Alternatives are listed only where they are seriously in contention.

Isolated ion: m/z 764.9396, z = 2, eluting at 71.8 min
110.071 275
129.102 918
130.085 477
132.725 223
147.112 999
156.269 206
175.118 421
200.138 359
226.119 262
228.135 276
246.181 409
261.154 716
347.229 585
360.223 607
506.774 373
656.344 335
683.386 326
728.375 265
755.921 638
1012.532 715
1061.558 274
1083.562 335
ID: QRGEVLTLDAVTVK
Match confidence: 90%
Modified residues: none; Monoisotopic mass: 1527.8621 Da; Mass error: +1.7 ppm; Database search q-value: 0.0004; Source protein: Carbohydrate ABC transporter (ATP-binding protein) (BATR1942_13625, A0ABN3ZH58); Position in protein: 252-265; Protein's organism: Bacillus atrophaeus
Annotation: y1-18 = 129.10, y1-17 = 130.09, y1 = 147.11, y2 = 246.18, y3 = 347.23, b9^2 = 506.77, b6 = 683.39, prec-18^2 = 755.92, b9 = 1012.53, b10 = 1083.56

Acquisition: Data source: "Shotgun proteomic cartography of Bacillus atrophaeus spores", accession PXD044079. Source organism: Bacillus atrophaeus ATCC 9372. The sample: strain: ATCC 9372; material: spores; extract: SDS-PAGE single band, trypsin digest. Protein digestion was performed with trypsin. Recorded on Q Exactive HF.